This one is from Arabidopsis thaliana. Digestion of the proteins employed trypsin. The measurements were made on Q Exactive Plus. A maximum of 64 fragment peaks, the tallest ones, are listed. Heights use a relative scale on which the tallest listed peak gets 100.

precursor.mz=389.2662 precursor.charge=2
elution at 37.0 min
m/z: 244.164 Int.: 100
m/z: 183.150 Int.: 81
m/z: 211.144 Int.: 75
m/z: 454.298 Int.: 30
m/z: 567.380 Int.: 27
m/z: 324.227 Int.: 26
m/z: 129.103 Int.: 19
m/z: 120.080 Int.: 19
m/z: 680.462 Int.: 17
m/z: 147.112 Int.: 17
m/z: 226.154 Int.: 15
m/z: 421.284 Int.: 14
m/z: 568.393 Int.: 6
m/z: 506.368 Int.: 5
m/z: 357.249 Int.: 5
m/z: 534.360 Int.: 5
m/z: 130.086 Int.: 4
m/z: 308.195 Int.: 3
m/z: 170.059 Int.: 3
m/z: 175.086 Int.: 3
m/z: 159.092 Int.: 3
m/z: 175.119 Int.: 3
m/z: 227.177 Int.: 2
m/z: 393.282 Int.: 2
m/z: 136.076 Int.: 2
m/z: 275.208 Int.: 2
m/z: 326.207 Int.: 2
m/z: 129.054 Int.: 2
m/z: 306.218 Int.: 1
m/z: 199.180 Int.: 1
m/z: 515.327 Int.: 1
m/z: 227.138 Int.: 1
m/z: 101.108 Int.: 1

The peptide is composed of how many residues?
7 amino acid residues.

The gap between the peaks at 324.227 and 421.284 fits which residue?
They sit 97.057 apart, and that matches proline (P) (residue mass 97.053).

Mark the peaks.
mz,ion
147.112,y1+ +K
244.164,y2+ +P
357.249,y3+ +L
454.298,y4+ +P
567.380,y5+ +L
680.462,y6+ +L
211.144,b2+ +PL
324.227,b3+ +L
421.284,b4+ +P
534.360,b5+ +L
129.103,y1-H2O+
130.086,y1-NH3+
226.154,y2-H2O+
227.138,y2-NH3+
306.218,b3-H2O+
183.150,a2+
393.282,a4+
506.368,a5+
308.195,internal PLP
101.108,imm. K

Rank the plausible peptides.
PLLPLPK
Probability: 99%
Next best: none found

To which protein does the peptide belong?
beta-glucosidase (AT9943_LOCUS19710, A0A7G2FG38), residues 427 to 433; the same sequence is also encoded elsewhere (other genes: 6).

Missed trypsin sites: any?
Missed sites: 0.

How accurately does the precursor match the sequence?
Since the calculated m/z is 389.2653, the error works out to +2.4 ppm.